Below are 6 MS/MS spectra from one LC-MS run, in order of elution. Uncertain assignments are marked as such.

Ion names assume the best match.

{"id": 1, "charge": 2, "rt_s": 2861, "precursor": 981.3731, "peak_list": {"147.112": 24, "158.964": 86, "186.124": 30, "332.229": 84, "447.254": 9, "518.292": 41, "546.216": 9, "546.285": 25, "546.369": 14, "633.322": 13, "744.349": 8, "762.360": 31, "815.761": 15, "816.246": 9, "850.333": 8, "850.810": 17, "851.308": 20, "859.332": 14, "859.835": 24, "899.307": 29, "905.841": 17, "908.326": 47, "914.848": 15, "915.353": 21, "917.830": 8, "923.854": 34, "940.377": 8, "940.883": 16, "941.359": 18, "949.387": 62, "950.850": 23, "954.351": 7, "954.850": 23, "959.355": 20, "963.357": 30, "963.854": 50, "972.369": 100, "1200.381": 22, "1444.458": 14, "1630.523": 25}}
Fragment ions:
- 147.11: y1 +K
- 332.23: y3 +GK
- 447.25: y4 +D
- 518.29: y5 +A
- 633.32: y6 +D
- 762.36: y7 +E
- 915.35: y8 +D[+37.9469]
- 859.33: y16²⁺
- 923.85: y17²⁺ +E
- 1200.38: b11
- 1444.46: b13 +ED
- 1630.52: b15 +AD
- 908.33: b17²⁺ +GK
- 744.35: y7-H2O
- 850.33: y16-H2O²⁺
- 850.81: y16-NH3²⁺
- 914.85: y17-H2O²⁺
- 899.31: b17-H2O²⁺
- 972.37: p-H2O²⁺
- 186.12: int(GK)
- 851.31: y16-NH3²⁺ iso1
- 859.84: y16²⁺ iso1
Peptide call: DEGQAEATNMDEDADGKK with a calcium ion in place of two protons (+37.947 Da) (unlocalised) [90%]

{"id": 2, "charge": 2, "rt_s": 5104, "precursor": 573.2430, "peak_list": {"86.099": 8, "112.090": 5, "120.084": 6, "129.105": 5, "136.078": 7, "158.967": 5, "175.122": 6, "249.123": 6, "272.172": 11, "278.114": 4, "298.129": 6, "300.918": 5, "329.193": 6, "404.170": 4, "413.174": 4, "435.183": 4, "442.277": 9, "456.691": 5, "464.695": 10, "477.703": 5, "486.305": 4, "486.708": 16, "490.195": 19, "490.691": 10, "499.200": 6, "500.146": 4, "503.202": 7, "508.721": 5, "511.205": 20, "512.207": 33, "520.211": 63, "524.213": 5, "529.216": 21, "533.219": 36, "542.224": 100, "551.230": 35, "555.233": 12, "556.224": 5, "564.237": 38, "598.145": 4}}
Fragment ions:
- 175.12: y1 +R
- 272.17: y2 +P
- 486.31: y4 +LT
- 435.18: y7²⁺ +TE[+37.9469]D
- 508.72: y8²⁺ +F
- 249.12: a2
- 564.24: p-H2O²⁺
- 86.10: immonium L/I
- 120.08: immonium F
Peptide call: EFTEDLTPR plus a calcium ion in place of two protons (+37.947 Da), site not determined [65%]; or something unlisted [35%]

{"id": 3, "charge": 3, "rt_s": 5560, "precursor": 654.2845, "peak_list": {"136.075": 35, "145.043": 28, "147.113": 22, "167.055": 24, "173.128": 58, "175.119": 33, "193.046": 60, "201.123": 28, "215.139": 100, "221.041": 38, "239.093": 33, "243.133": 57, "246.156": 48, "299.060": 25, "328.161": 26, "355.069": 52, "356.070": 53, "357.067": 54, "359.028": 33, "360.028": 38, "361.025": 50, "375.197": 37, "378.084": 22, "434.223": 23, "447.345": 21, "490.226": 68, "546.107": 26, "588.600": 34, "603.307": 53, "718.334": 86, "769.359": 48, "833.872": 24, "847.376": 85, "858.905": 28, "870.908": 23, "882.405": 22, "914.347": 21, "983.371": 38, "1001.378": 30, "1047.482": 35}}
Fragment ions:
- 175.12: y1 +R
- 246.16: y2 +A
- 375.20: y3 +E
- 490.23: y4 +D
- 603.31: y5 +I
- 718.33: y6 +D
- 847.38: y7 +E
- 1047.48: y9 +SI
- 870.91: y15²⁺
- 221.04: b2 +C[+45.9877]A
- 914.35: b8
- 1001.38: b9 +S
- 983.37: b9-H2O
- 193.05: a2
- 173.13: int(SI-CO)
- 201.12: int(SI)
- 215.14: int(IE-CO)
- 243.13: int(IE)
Peptide call: C[+45.9877]AAEQHEVSIEDIDEAR [90%]

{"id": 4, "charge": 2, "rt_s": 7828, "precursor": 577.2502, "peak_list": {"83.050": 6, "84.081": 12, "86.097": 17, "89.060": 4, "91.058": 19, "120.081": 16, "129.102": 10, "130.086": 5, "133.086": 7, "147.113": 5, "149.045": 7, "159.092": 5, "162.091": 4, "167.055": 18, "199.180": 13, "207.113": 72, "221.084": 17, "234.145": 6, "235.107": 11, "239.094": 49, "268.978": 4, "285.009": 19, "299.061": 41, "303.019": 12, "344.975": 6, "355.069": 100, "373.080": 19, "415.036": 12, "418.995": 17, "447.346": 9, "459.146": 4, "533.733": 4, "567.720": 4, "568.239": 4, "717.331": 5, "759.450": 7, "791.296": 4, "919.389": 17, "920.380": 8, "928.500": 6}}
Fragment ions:
- 147.11: y1 +K
- 234.15: y2 +S
- 919.39: y7
- 533.73: y8²⁺ +F
- 235.11: b2 +SF
- 459.15: b4 +SD[+21.9819]
- 129.10: y1-H2O
- 130.09: y1-NH3
- 207.11: a2
- 568.24: p-H2O²⁺
- 84.08: immonium K-NH3
- 120.08: immonium F
- 159.09: immonium W
Peptide call: SFSDWFQSK, carrying a sodium ion in place of a proton (+21.982 Da) at an undetermined site [75%]; or something unlisted [25%]

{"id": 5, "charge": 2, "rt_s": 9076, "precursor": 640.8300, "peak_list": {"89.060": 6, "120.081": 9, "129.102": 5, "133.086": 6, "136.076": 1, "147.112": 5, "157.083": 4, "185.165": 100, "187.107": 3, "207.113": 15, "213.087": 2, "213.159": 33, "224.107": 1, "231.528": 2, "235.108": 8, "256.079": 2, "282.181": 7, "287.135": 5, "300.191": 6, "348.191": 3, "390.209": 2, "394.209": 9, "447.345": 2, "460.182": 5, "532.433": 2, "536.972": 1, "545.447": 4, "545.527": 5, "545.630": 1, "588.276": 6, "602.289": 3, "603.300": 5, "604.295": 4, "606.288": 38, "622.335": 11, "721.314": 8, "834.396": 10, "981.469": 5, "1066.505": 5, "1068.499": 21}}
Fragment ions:
- 147.11: y1 +K
- 394.21: y3 +GW[+3.9949]
- 606.29: y5 +PD
- 721.31: y6 +D
- 834.40: y7 +L
- 981.47: y8 +F
- 1068.50: y9 +S
- 213.16: b2 +IV
- 300.19: b3 +S
- 129.10: y1-H2O
- 588.28: y5-H2O
- 282.18: b3-H2O
- 185.17: a2
- 187.11: int(VS)
- 207.11: int(SF-CO)
- 213.09: int(DP)
- 235.11: int(SF)
- 348.19: int(SFL)
- 460.18: int(PDGW[+3.9949])
- 120.08: immonium F
Peptide call: IVSFLDPDGW[+3.9949]K [85%]; or something unlisted [15%]
Mods: oxidation to kynurenine on W10
Formula: C60H89N13O18
Calculated mass: 1279.6449 Da
Cleavages seen: 7 of 10
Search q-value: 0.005

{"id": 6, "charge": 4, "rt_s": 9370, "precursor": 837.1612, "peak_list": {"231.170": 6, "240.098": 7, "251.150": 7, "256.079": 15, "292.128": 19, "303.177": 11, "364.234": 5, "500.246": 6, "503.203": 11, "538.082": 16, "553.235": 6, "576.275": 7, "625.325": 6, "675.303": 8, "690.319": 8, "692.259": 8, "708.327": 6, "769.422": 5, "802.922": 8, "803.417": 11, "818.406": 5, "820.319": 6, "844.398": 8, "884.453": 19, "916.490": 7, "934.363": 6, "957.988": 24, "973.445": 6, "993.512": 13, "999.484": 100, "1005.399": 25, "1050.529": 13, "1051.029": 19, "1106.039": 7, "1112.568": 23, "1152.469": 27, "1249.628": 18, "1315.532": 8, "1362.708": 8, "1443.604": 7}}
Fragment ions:
- 303.18: y2 +QR
- 675.30: y5 +NEE
- 999.48: y8 +PNL
- 500.25: y8²⁺
- 1112.57: y9 +L
- 1249.63: y10 +H
- 1362.71: y11 +L
- 802.92: y13²⁺ +EI
- 884.45: y14²⁺ +Y
- 957.99: y15²⁺ +F
- 993.51: y16²⁺ +A
- 1050.53: y17²⁺ +N
- 576.28: b5
- 690.32: b6 +N
- 1106.04: y18-NH3²⁺
- 844.40: b7-NH3
- 973.45: b8-NH3
- 251.15: int(LH)
- 364.23: int(ILH)
- 803.42: y13²⁺ iso1
- 1051.03: y17²⁺ iso1
Peptide call: ADNKFNK[+43.0058]EQQNAFYEILHLPNLNEEQR [85%]; or something unlisted [15%]
Mods: carbamylation on K7
Formula: C146H221N43O48
Calculated mass: 3344.6174 Da
Cleavages seen: 13 of 26
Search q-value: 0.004

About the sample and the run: The sample analysed here came from Arabidopsis thaliana. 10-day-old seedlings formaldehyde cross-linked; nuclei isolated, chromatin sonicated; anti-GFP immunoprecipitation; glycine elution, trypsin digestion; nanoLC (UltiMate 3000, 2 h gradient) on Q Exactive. Recorded for this sample: material: seedling nuclei; time: 10 days old; genotype: DEK3 T313D-GFP (phospho-mimic); treatment: GFP immunoprecipitation; extract: anti-GFP pull-down of cross-linked nuclear extract. The digesting enzyme was trypsin. The spectra come from Q Exactive, and fragmentation was by HCD.